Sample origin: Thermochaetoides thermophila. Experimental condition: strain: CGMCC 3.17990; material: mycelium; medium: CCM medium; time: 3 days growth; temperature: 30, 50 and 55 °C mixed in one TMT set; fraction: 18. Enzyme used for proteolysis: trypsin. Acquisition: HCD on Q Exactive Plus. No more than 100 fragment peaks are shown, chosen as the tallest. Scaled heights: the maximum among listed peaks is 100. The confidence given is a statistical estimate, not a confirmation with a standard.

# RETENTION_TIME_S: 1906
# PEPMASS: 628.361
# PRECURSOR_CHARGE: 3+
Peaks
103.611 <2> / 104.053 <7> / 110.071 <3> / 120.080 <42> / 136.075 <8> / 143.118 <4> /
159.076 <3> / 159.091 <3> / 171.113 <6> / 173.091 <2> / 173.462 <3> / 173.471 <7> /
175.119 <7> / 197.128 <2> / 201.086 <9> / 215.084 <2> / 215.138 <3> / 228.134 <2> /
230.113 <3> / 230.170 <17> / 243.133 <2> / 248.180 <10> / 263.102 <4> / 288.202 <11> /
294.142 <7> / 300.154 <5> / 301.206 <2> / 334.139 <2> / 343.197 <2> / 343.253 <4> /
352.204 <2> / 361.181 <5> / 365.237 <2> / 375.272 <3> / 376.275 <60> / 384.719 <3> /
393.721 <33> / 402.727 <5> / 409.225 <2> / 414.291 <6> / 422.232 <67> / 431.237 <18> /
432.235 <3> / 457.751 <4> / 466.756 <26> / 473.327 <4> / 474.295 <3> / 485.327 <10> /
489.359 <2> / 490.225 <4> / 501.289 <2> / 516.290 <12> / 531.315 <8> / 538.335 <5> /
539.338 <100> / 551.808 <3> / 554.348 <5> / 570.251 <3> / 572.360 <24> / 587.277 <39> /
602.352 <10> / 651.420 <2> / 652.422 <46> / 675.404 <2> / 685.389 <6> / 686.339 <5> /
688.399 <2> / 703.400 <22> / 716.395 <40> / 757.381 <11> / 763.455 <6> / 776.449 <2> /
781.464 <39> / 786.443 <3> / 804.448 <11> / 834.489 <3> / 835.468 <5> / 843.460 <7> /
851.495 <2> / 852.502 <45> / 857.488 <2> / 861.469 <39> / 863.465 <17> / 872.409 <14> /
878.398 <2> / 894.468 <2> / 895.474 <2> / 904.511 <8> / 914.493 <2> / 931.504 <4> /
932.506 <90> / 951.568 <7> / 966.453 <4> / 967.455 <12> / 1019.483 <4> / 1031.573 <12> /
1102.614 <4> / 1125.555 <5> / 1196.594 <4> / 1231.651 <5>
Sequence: (+229.16)-AIASMTGAVAELYK(+229.16)
Assignment confidence: 0.99
Modified residues: a TMT 6/10/11-plex tag on the N-terminus and a TMT 6/10/11-plex tag on K14 | Elemental formula: C79[13C]8H145N17[15N]2O24S | Calculated mass: 1882.0640 Da | Backbone bonds with an ion: 13 of 13 | From protein: COP9 signalosome complex subunit 2 (CTHT_0001200, G0RZ03) | Species: Chaetomium thermophilum
Peak labels: 104.053 (M immonium); 136.075 (Y immonium); 143.118 (int. AV-CO); 159.076 (int. AS); 171.113 (int. AV); 173.091 (int. AE-CO); 201.086 (int. AE); 215.138 (int. EL-CO); 228.134 (int. GAV); 230.113 (int. TGA); 230.170 (intact tag); 243.133 (int. EL); 300.154 (int. VAE); 301.206 (b1); 376.275 (y1); 414.291 (b2); 485.327 (b3); 531.315 (y8-H2O 2+); 539.338 (y2); 554.348 (b4-H2O); 572.360 (b4); 652.422 (y3); 675.404 (a5); 685.389 (b5-H2O); 703.400 (b5); 763.455 (y4-H2O); 776.449 (a6); 781.464 (y4); 786.443 (b6-H2O); 804.448 (b6); 834.489 (y5-H2O); 835.468 (y5-NH3); 843.460 (b7-H2O); 852.502 (y5); 861.469 (b7); 904.511 (a8); 914.493 (b8-H2O); 932.506 (b8); 951.568 (y6); 1031.573 (b9); 1102.614 (b10); 1231.651 (b11)